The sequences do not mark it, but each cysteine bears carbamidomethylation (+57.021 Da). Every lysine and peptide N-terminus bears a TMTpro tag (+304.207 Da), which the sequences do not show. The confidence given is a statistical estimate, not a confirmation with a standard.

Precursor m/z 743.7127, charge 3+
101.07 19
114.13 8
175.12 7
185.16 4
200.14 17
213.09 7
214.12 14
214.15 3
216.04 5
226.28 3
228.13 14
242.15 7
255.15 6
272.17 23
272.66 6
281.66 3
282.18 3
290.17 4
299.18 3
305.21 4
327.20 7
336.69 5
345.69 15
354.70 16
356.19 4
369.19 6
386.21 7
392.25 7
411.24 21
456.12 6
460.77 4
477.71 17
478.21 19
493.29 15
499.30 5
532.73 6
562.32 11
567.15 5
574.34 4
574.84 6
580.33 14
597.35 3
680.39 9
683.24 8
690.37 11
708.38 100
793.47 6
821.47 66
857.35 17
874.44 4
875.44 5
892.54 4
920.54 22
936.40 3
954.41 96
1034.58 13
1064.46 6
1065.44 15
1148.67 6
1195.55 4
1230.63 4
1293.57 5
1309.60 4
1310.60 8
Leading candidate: STSQLVNLQPDY(+79.97)INPR
Reliability: firm, 99%
Mods: phosphorylation on Y12 | Elemental formula: C88[13C]7H155N24[15N]2O33P | Precursor error: -0.0 ppm | Matched intensity: 81% | Bond coverage: 13 of 15 | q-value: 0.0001 | Source protein: Constitutive coactivator of peroxisome proliferator-activated receptor gamma (FAM120B, Q96EK7)
Annotation:
mz,ion
708.38,b4
954.41,y7
821.47,b5
272.17,y2
920.54,b6
478.21,y7^2 M+1
101.07,imm(Q)
477.71,y7^2
200.14,internal-NL-CO
857.35,y6
493.29,b2
1065.44,y8-NH3
580.33,b3
214.12,internal-VN
228.13,internal-NL
1034.58,b7
562.32,b3-H2O
690.37,b4-H2O
680.39,a4
683.24,internal-PDY(+79.97)IN
386.21,y3
327.20,internal-LVN
392.25,b1
213.09,internal-PD
242.15,internal-QL
175.12,y1
1064.46,y8-H2O
532.73,y8-H2O^2
255.15,y2-NH3
369.19,y3-NH3
456.12,internal-PDY(+79.97)
793.47,a5
216.04,imm(Y(ph))
499.30,y4
1309.60,y10
1195.55,y9
356.19,internal-NLQ
892.54,a6
305.21,cleaved tag
936.40,y7-H2O
214.15,internal-QL-CO

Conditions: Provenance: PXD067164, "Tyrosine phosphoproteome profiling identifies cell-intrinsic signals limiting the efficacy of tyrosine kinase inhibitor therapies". Sampled organism(s): Homo sapiens. Conditions of this sample: material: cultured cancer cells; medium: RPMI-1640 with 10% FBS; extract: phosphotyrosine peptide immunoprecipitation then Fe-NTA enrichment. The digestion used trypsin. Precursors were fragmented using HCD; instrument: Orbitrap Exploris 480.